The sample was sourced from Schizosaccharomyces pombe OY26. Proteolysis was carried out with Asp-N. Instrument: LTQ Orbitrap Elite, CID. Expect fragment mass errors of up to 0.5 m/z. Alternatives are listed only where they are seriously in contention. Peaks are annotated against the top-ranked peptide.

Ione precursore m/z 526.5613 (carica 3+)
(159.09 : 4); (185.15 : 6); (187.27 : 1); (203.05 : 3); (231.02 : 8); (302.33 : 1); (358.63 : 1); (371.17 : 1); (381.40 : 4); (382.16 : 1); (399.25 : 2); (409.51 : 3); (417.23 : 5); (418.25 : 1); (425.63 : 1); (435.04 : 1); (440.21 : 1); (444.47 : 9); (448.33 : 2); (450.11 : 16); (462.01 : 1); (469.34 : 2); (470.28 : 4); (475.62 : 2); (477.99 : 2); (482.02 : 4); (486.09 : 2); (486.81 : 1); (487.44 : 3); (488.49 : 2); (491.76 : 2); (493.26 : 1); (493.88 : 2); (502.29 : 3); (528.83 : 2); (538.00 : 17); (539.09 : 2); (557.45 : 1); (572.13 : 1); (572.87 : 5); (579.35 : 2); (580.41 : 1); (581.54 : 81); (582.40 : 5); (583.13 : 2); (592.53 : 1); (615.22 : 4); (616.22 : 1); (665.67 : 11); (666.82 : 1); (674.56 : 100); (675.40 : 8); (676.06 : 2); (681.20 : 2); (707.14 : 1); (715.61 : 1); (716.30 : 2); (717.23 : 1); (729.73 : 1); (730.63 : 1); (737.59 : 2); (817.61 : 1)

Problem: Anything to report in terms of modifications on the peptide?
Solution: Modifications to report: none.

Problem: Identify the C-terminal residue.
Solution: T (threonine).

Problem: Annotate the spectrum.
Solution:
* 716.30 = y6
* 409.51 = y7++ +T
* 502.29 = y8++ +W
* 538.00 = y9++ +A
* 581.54 = y10++ +S
* 674.56 = y11++ +W
* 450.11 = y11+++
* 417.23 = b3 +DDW
* 381.40 = b6++ +SAW
* 399.25 = b3-H2O
* 486.09 = b4-H2O
* 203.05 = a2
* 159.09 = imm(W)
* 418.25 = b3 isotope
* 717.23 = y6 isotope

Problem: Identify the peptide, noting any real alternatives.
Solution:
  DDWSAWTHMKAET (firm)

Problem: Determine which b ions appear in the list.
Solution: b3 and b6.

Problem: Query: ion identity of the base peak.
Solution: Peak at m/z 674.56, assigned y11++: the last 11 residues (WSAWTHMKAET), charge 2+.

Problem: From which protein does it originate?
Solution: Enolase 1-1 (eno101, P40370), residues 301 to 313.